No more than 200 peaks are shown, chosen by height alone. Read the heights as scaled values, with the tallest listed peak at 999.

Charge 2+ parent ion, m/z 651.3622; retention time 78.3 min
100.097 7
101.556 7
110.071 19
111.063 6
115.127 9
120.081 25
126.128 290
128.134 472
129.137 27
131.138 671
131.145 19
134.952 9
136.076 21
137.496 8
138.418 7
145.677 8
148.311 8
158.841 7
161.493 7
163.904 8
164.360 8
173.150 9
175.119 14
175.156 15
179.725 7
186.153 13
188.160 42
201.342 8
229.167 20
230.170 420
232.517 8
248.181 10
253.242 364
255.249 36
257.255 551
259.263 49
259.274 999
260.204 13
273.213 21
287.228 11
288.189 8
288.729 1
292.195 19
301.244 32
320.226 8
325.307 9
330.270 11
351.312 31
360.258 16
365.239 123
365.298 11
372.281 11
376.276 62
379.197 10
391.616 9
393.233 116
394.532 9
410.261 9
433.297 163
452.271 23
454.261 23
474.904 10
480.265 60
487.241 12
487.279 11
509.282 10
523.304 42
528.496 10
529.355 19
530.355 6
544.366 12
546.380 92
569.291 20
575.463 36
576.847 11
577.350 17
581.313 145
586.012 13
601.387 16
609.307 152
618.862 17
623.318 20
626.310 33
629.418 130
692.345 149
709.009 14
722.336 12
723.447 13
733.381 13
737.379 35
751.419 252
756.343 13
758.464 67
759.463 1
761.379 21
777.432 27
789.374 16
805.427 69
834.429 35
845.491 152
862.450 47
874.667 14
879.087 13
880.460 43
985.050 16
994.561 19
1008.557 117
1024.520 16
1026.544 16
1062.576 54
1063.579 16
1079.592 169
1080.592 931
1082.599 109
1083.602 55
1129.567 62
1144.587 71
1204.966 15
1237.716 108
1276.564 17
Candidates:
#1 [+229.1629]-YSEM[+15.9949]IGK[+229.1629]	near certain
Share of listed intensity explained: 41%; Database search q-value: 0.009
Interpreted peaks:
tag reporter: 126.13
tag reporter: 128.13
tag reporter: 129.14
tag reporter: 131.14
tag reporter: 131.15
imm. Y: 136.08
whole tag: 230.17
a1: 365.24
y1: 376.28
b1: 393.23
y2: 433.30
a2: 452.27
b2: 480.27
y3-NH3: 529.36
y3-NH3 isotope: 530.36
y3: 546.38
a3: 581.31
b3: 609.31
y4-CH4SO: 629.42
b4-CH4SO: 692.35
b4: 756.34
y5-CH4SO: 758.46
y5-CH4SO isotope: 759.46
y5-NH3: 805.43
y6-CH4SO: 845.49
b6-CH4SO: 862.45
Looks chimeric with: [+229.1629]-SHDGYSFPPC[+57.0215]SNK[+229.1629]/3 at m/z 651.99, with b2 454.26, b3 569.29, y3 577.35, b4 626.31, y4 737.38, b5 789.37, y5 834.43

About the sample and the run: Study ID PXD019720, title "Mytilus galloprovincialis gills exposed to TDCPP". The specimen is from Mytilus galloprovincialis. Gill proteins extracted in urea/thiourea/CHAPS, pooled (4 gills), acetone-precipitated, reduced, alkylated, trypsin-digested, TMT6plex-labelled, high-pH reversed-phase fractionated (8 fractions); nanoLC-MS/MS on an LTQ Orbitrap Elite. Experimental condition: run type: fraction series; material: gills; mixed conditions: control, solvent control (acetone) and TDCPP 10 µg/L at 7 and 28 days; extract: high pH reversed-phase peptide fraction; fraction: fraction 5. The peptides result from digestion with trypsin. Mass spectrometer used: LTQ Orbitrap Elite.